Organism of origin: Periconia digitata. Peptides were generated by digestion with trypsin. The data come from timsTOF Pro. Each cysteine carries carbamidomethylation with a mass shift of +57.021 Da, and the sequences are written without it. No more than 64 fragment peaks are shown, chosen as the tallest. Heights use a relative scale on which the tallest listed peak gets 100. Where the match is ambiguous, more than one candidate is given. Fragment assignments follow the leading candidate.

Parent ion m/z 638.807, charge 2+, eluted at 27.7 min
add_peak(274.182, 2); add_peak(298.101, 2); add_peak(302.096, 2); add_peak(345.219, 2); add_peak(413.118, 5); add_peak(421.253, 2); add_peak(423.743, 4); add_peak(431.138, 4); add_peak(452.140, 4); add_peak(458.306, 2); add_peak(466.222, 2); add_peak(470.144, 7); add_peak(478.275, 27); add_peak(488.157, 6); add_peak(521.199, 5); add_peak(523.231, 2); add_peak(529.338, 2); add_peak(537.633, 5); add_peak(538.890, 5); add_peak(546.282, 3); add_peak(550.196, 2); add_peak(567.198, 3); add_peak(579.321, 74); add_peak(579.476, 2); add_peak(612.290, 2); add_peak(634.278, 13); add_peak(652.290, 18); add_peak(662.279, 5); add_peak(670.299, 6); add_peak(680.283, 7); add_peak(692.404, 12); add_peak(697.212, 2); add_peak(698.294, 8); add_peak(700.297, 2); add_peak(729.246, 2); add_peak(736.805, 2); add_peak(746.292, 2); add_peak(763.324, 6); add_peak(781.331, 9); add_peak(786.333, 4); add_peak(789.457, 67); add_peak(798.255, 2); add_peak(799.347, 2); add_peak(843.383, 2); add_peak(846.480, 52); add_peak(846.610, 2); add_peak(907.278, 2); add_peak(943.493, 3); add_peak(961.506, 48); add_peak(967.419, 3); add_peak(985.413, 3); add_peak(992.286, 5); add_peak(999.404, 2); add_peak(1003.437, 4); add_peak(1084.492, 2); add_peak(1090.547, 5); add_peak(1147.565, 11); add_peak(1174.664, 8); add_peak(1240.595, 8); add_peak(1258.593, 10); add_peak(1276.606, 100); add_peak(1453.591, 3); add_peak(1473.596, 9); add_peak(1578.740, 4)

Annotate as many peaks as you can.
[(274.182, "y2"), (298.101, "b3-H2O"), (302.096, "GED internal"), (421.253, "y3"), (423.743, "y8^2"), (431.138, "b4"), (470.144, "b5-H2O"), (478.275, "y4"), (488.157, "b5"), (567.198, "b6-H2O"), (579.321, "y5"), (670.299, "a7"), (680.283, "b7-H2O"), (692.404, "y6"), (698.294, "b7"), (781.331, "b8-H2O"), (789.457, "y7"), (799.347, "b8"), (846.480, "y8"), (943.493, "y9-H2O"), (961.506, "y9"), (985.413, "b10-H2O"), (1003.437, "b10"), (1084.492, "b11-H2O"), (1090.547, "y10"), (1147.565, "y11"), (1276.606, "p")]

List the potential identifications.
1) EGEDGPITGFVR, 99%

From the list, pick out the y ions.
y2, y3, y4, y5, y6, y7, y8, y9, y10 and y11.

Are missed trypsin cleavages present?
It has none.